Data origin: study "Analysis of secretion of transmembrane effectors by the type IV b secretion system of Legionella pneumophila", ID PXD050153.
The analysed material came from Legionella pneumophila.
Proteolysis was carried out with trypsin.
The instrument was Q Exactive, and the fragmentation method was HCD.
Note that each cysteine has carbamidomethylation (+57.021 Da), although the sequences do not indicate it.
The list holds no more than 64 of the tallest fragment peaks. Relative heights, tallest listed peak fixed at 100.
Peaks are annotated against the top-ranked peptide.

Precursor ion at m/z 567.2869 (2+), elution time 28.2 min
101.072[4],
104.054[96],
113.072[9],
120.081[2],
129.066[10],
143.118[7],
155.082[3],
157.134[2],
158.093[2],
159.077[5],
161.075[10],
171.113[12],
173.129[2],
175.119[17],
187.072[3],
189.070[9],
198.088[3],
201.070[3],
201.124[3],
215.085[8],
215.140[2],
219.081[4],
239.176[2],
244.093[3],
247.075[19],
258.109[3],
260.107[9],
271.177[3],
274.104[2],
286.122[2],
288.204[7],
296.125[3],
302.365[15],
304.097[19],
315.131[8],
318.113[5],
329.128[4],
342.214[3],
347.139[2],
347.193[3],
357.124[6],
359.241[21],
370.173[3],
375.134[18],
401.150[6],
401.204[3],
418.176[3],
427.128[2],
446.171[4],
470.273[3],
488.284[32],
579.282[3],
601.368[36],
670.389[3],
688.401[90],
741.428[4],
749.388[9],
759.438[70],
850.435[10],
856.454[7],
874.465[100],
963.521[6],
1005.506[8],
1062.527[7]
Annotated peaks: 175.12 -> y1 +R, 288.20 -> y2 +L, 359.24 -> y3 +A, 488.28 -> y4 +E, 601.37 -> y5 +L, 688.40 -> y6 +S, 759.44 -> y7 +A, 874.47 -> y8 +D, 1005.51 -> y9 +M, 1062.53 -> y10 +G, 129.07 -> b2 +AG, 260.11 -> b3 +M, 375.13 -> b4 +D, 446.17 -> b5 +A, 158.09 -> y1-NH3, 271.18 -> y2-NH3, 342.21 -> y3-NH3, 470.27 -> y4-H2O, 670.39 -> y6-H2O, 741.43 -> y7-H2O, 856.45 -> y8-H2O, 357.12 -> b4-H2O, 101.07 -> a2, 347.14 -> a4, 418.18 -> a5, 159.08 -> internal AS, 161.08 -> internal GM-CO, 173.13 -> internal SL-CO, 187.07 -> internal DA, 189.07 -> internal GM, 201.12 -> internal SL, 219.08 -> internal MD-CO, 247.08 -> internal MD, 274.10 -> internal DAS, 304.10 -> internal GMD, 318.11 -> internal MDA, 401.20 -> internal ASLE, 104.05 -> imm M
Best match: AGMDASLEALR [0.99]
Mods: none; Chemical formula: C46H80N14O17S; Calculated mass: 1132.5547 Da; Share of listed intensity explained: 83%; Measured neutral mass: 1132.559 Da; Stretches of unproven order: none